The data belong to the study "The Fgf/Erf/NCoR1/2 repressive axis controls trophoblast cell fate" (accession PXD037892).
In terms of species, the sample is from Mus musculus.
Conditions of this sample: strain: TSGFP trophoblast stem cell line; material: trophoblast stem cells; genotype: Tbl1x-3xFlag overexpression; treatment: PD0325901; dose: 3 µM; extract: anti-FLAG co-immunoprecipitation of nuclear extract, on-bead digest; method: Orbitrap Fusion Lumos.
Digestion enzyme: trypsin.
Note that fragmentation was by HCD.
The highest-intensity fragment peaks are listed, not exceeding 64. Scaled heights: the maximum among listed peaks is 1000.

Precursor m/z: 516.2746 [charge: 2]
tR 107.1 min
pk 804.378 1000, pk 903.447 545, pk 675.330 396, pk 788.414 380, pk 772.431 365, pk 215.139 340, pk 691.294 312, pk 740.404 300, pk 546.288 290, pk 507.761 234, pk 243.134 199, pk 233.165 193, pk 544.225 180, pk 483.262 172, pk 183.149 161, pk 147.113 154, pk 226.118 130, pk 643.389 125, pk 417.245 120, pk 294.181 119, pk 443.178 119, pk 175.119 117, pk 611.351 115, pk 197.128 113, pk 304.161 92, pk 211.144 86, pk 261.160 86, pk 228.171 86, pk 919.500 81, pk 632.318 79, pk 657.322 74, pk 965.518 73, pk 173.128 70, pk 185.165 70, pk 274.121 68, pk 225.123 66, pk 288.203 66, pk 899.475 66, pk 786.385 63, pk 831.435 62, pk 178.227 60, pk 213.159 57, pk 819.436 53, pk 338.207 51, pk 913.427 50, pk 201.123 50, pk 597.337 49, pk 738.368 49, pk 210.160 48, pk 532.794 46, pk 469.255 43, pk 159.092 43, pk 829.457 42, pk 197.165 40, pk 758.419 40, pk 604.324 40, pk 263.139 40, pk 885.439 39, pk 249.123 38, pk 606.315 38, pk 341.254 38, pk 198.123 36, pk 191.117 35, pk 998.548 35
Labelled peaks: 147.113 is y1 +K, 294.181 is y2 +F, 443.178 is y3 +C(+45.99), 544.225 is y4 +T, 691.294 is y5 +F, 804.378 is y6 +L, 903.447 is y7 +V, 228.171 is b2 +KV, 341.254 is b3 +L, 738.368 is b6 +FTC(+45.99), 885.439 is b7 +F, 210.160 is b2-18, 211.144 is b2-17, 507.761 is precursor-17^2+
Candidate sequences:
1. KVLFTC(+45.99)FK (0.99)
Precursor mass error: +0.3 ppm
Bond coverage: 7 of 7
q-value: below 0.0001
Order taken from the database: none